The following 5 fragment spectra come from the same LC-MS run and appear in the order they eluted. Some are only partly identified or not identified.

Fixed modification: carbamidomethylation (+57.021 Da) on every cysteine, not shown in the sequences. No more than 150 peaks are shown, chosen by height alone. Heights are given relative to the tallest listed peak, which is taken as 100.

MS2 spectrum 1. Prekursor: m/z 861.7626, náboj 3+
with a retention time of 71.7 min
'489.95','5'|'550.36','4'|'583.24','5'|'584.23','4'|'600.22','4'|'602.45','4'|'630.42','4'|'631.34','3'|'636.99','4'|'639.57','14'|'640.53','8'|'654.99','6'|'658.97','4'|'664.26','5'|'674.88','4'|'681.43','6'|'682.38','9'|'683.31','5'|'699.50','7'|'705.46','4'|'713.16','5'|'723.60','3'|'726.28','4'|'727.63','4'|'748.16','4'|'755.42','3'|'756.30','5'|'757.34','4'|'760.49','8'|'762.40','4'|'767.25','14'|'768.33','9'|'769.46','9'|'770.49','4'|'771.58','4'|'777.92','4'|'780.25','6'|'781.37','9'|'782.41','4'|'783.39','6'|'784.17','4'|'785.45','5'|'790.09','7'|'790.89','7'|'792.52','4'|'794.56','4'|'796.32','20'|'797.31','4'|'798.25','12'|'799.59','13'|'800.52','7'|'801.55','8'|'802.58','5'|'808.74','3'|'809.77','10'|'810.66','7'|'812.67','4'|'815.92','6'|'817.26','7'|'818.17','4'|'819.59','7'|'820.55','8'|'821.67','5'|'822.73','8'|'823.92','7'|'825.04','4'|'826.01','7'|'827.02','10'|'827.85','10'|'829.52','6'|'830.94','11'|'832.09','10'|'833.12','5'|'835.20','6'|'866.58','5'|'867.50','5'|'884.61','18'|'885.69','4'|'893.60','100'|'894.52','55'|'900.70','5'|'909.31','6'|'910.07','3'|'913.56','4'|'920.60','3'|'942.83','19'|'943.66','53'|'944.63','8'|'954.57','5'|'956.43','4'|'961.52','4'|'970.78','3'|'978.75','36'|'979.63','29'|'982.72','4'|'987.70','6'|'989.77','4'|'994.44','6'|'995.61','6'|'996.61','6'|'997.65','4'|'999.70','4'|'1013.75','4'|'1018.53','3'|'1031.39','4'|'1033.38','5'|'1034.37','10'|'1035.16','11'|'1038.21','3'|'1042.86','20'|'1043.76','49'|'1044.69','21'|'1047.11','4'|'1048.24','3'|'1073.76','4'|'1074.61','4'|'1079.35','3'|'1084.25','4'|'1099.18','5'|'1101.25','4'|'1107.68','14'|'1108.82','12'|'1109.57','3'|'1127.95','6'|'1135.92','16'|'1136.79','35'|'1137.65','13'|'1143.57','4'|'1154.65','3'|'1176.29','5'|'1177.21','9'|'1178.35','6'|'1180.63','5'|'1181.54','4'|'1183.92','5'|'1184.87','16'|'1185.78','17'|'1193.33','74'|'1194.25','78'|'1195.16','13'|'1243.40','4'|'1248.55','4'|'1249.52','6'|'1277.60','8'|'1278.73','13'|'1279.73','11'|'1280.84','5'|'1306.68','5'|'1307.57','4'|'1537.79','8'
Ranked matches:
#1 VVNGEEAVPHSWPWQ[Deamidated]VSLQYEK (0.35)
#2 VVNGEEAVPHSWPWQVSLQ[Deamidated]YEK (0.25)
Localization is not certain.
Precursor neutral mass: 2582.266 Da
Peaks accounted for (best match): 767.25 y6; 1278.73 y10; 893.60 y14++; 942.83 y15++ +V; 978.75 y16++ +A; 1042.86 y17++ +E; 1107.68 y18++ +E; 1135.92 y19++ +G; 1193.33 y20++ +N; 798.25 b8; 884.61 y14-H2O++; 682.38 b7-NH3; 781.37 b8-NH3; 683.31 b7-NH3 M+1; 768.33 y6 M+1; 782.41 b8-NH3 M+1; 1279.73 y10 M+1

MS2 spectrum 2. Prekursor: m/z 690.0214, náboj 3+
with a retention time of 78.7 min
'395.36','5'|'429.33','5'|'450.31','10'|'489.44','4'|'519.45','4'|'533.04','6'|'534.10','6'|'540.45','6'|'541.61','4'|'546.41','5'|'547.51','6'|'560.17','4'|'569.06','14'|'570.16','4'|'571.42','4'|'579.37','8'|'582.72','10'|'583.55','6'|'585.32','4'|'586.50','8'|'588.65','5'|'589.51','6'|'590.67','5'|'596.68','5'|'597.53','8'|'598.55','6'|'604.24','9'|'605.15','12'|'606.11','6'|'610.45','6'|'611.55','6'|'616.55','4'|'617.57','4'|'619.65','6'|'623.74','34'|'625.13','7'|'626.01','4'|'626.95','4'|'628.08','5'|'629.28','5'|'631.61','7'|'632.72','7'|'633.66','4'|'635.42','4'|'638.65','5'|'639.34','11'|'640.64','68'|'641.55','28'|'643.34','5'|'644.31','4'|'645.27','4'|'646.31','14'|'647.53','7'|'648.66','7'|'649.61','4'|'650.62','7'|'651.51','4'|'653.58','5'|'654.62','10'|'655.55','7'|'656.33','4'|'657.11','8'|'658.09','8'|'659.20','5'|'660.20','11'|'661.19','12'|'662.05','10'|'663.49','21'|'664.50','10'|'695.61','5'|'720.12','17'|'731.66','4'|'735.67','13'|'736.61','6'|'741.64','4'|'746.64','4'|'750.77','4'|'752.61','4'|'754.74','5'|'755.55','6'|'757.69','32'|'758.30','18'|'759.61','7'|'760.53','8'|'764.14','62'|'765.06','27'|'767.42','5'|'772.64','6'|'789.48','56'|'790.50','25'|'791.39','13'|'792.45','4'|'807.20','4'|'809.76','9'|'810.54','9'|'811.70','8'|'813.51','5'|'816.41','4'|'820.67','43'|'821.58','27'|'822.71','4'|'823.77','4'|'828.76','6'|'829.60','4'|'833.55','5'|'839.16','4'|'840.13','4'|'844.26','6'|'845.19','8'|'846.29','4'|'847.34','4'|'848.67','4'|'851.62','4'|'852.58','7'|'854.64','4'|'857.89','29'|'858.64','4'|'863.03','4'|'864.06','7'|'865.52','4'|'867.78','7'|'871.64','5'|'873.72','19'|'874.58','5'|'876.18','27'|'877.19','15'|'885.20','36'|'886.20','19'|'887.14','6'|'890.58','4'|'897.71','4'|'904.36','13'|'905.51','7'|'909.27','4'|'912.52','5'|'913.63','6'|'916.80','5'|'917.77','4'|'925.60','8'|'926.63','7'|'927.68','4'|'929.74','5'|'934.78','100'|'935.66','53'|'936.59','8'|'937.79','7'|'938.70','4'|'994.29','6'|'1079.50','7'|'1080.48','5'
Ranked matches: no reliable match
Precursor neutral mass: 2067.042 Da

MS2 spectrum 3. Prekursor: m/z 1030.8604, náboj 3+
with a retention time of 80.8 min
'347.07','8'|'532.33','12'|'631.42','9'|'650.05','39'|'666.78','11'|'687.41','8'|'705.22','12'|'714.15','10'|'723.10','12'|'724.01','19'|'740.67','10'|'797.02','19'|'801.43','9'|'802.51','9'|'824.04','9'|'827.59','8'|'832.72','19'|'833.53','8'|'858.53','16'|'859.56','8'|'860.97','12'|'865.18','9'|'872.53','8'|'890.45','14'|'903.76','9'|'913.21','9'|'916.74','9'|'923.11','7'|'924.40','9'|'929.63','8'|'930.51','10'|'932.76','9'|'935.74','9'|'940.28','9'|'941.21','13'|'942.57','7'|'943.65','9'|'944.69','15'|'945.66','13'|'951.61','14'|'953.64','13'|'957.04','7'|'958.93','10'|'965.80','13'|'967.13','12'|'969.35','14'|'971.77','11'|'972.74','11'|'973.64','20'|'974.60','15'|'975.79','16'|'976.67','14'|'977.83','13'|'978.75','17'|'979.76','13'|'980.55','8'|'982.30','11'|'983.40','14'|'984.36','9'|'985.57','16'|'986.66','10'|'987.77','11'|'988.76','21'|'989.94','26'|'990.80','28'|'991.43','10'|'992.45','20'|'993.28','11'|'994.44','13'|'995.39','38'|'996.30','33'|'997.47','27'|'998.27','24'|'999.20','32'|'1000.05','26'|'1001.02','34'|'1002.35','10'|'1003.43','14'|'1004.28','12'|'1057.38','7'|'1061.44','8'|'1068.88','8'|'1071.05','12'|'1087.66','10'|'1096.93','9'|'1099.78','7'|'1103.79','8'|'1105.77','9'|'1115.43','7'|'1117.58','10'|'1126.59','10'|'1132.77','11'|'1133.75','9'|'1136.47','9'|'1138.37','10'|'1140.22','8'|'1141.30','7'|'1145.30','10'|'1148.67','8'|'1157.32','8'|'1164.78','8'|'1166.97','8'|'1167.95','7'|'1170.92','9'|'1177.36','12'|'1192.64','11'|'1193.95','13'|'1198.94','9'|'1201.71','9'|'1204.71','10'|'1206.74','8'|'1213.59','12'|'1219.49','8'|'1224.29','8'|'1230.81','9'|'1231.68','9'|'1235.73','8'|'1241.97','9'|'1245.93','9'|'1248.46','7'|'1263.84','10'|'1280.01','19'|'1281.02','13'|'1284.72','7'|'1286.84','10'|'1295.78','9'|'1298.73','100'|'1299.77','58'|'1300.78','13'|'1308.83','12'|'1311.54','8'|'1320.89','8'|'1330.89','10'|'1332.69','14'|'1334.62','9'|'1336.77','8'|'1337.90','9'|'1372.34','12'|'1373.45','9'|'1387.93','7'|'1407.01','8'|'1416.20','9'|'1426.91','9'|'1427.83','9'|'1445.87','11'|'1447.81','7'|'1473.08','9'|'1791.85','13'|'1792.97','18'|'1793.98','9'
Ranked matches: none found
Precursor neutral mass: 3089.559 Da

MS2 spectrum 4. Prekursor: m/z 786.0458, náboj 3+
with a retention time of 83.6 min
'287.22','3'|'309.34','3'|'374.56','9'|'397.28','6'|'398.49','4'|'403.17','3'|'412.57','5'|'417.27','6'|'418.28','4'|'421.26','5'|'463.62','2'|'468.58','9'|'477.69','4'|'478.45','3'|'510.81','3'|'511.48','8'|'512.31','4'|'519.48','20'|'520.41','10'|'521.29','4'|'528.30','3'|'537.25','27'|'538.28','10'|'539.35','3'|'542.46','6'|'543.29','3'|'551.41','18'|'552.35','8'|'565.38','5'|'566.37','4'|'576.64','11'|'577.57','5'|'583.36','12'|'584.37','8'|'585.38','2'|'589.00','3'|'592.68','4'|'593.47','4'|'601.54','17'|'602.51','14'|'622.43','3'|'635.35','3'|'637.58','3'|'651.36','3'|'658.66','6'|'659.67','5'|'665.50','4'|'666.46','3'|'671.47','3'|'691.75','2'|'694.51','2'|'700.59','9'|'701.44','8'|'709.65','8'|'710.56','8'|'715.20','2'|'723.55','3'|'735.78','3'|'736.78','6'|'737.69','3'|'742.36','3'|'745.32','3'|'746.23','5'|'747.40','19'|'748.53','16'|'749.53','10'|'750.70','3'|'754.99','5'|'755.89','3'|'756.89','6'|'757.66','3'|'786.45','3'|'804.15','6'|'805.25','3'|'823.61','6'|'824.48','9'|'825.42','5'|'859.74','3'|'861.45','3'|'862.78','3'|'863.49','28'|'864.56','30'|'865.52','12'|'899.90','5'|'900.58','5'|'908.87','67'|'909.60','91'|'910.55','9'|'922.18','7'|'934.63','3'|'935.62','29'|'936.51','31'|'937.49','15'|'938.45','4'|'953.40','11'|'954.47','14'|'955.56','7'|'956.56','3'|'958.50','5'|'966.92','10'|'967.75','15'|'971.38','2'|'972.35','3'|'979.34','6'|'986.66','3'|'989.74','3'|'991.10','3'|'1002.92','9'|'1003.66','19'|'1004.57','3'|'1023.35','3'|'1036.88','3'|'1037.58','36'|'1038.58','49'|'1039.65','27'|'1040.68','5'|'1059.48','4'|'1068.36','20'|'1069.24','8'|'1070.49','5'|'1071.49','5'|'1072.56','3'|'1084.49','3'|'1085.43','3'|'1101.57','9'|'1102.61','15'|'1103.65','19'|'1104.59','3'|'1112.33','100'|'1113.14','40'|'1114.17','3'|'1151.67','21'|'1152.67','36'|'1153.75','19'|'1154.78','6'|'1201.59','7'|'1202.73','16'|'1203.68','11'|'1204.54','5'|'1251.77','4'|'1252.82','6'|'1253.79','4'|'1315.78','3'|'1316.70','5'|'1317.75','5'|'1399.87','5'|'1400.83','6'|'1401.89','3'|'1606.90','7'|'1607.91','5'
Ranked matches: not identified
Precursor neutral mass: 2355.116 Da

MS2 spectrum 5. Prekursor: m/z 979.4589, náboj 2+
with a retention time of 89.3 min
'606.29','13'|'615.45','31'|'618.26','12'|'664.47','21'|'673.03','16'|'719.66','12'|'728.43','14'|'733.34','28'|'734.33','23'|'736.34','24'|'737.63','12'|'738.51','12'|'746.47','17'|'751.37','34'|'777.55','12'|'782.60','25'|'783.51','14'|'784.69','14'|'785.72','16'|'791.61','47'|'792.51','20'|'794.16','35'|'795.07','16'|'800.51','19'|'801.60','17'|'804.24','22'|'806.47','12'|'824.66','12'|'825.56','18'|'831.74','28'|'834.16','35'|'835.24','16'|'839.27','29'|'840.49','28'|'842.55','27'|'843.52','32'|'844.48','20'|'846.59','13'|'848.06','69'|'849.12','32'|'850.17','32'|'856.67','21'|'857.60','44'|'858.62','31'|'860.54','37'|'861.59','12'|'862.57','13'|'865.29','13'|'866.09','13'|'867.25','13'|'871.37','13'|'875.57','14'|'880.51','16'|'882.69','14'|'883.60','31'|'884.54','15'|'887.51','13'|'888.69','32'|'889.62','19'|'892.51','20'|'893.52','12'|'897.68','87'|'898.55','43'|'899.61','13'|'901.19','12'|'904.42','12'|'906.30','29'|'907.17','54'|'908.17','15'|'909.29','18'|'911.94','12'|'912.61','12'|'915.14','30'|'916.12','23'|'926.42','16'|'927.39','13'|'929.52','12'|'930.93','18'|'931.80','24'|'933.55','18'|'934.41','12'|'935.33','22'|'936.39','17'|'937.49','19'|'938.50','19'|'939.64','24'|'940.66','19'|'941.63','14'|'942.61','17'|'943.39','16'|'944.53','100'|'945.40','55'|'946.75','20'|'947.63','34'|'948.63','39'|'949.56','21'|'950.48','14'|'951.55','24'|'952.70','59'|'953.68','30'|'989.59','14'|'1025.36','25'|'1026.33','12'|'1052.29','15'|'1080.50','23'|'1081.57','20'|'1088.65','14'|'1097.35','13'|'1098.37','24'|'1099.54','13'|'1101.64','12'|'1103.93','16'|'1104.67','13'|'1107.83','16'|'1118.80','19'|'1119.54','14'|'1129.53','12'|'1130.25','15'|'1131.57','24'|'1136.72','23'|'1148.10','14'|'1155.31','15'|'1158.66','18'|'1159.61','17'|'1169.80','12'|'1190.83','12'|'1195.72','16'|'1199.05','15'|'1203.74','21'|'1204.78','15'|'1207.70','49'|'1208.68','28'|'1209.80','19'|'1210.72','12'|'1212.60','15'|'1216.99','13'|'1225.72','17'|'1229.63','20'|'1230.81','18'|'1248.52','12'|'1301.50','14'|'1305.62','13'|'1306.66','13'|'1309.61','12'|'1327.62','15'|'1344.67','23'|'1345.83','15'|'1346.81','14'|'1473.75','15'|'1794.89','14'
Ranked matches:
#1 EIELEDAFENMGAQLVK + a sodium ion in place of a proton (+21.982 Da) (site open) (0.90)
Precursor neutral mass: 1956.903 Da
Peaks accounted for: 615.45 y6; 746.47 y7 +M; 860.54 y8 +N; 989.59 y9 +E; 1136.72 y10 +F; 1207.70 y11 +A; 1344.67 y12 +D[Cation:Na]; 1473.75 y13 +E; 794.16 y14++ +L; 751.37 b6; 1098.37 b9 +AFE; 1212.60 b10 +N; 733.34 b6-H2O; 951.55 b8-H2O; 1080.50 b9-H2O; 1794.89 b16-NH3; 861.59 y8 M+1; 1081.57 b9-H2O M+1; 1099.54 b9 M+1; 1208.68 y11 M+1; 1345.83 y12 M+1

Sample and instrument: Stool protein extracted with SDS/urea buffer; day 0 light sample spiked 1:1 into each 15N-labelled sample; in-solution trypsin digestion; LC-MS/MS on LTQ Orbitrap Elite. Recorded for this sample: organism: Mus musculus gut microbiota; material: stool; treatment: 15N-labelled diet; mixture: labelled sample plus unlabelled day 0 reference. The digesting enzyme was trypsin. Tandem mass spectra were obtained on LTQ Orbitrap Elite by means of CID fragmentation. Fragment m/z values are accurate only to about 0.5.